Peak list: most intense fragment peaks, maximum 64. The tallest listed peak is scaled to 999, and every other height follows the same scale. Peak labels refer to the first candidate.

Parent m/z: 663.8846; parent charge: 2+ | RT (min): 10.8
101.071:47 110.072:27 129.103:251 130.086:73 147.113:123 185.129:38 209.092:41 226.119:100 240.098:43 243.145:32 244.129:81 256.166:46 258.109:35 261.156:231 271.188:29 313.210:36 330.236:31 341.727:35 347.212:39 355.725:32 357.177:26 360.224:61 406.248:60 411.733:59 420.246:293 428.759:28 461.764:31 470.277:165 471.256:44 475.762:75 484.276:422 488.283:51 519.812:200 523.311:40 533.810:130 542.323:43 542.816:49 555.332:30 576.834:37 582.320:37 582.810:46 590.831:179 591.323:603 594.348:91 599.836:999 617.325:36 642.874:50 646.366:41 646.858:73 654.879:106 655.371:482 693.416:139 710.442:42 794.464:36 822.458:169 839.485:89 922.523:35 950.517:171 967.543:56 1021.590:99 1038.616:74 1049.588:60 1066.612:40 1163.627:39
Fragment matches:
- y(1), 147.113
- y(2), 261.156
- y(3), 360.224
- y(4), 488.283
- y(5), 617.325
- b(2), 313.210
- b(6), 710.442
- b(6)++, 355.725
- b(7), 839.485
- b(7)++, 420.246
- b(8), 967.543
- b(8)++, 484.276
- b(9), 1066.612
- b(9)++, 533.810
- b(10)++, 590.831
- y(1)-H2O, 129.103
- y(1)-NH3, 130.086
- y(2)-H2O, 243.145
- y(2)-NH3, 244.129
- y(4)-NH3, 471.256
- y(10)-H2O++, 576.834
- b(4)-NH3, 523.311
- b(5)-NH3, 594.348
- b(6)-NH3, 693.416
- b(6)-NH3++, 347.212
- b(7)-NH3, 822.458
- b(7)-NH3++, 411.733
- b(8)-NH3, 950.517
- b(8)-NH3++, 475.762
- b(9)-NH3, 1049.588
- b(10)-NH3, 1163.627
- b(10)-NH3++, 582.320
- a(9), 1038.616
- prec-H2O++, 654.879
- prec-NH3++, 655.371
- internal-IA, 185.129
- internal-EQ-H2O, 240.098
- internal-EQ, 258.109
- internal-VEQ, 357.177
- Q immonium, 101.071
Assignment: RRNIAVEQVNK
Confidence: confident
Mods: none
Theoretical neutral mass: 1325.7528 Da
Precursor error: +1.4 ppm
Bond coverage: 6 of 10
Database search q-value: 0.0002
Taxon: Mus musculus

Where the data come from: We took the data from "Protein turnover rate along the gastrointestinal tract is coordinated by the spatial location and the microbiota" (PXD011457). The analysed material came from Mus musculus. The protein sample was treated with trypsin for digestion. Ions fragmented via HCD.